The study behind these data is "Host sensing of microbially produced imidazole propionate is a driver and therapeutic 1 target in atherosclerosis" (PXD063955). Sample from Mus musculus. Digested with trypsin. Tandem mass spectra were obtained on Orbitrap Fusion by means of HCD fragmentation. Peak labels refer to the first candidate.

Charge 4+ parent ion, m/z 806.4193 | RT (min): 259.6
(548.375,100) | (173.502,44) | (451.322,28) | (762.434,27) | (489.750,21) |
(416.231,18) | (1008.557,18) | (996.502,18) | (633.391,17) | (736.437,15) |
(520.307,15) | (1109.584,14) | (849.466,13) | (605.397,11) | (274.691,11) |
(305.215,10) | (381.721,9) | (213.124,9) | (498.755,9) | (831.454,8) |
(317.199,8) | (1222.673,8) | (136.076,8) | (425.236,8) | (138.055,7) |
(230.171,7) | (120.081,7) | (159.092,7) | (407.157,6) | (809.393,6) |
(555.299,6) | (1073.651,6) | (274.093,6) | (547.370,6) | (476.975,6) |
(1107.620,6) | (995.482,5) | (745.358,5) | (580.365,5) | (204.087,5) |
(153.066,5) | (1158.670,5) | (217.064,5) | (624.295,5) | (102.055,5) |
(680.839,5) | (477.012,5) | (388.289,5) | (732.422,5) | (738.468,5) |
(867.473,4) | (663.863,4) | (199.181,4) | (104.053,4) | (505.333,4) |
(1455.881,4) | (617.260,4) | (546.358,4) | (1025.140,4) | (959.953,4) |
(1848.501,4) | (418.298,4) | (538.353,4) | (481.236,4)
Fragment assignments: 451.322 [y(1) +K(+304.21)], 548.375 [y(2) +P], 274.691 [y(2)^2], 605.397 [y(3) +G], 867.473 [y(14)^2], 831.454 [b(5)], 416.231 [b(5)^2], 624.295 [b(9)^2], 680.839 [b(10)^2 +L], 745.358 [b(11)^2 +E], 809.393 [b(12)^2 +Q], 959.953 [b(15)^2 +ATE], 995.482 [b(16)^2 +A], 102.055 [immonium E], 305.215 [tag ion]
First choice: (+304.21)-DRPGTGEDDLEQATEALDSISLGPK(+304.21) 40%; or (+304.21)-DRPGTGEDDLEQATEALDSISLPGK(+304.21) 35%
These differ by one swap of neighbours.
Observed mass: 3221.648 Da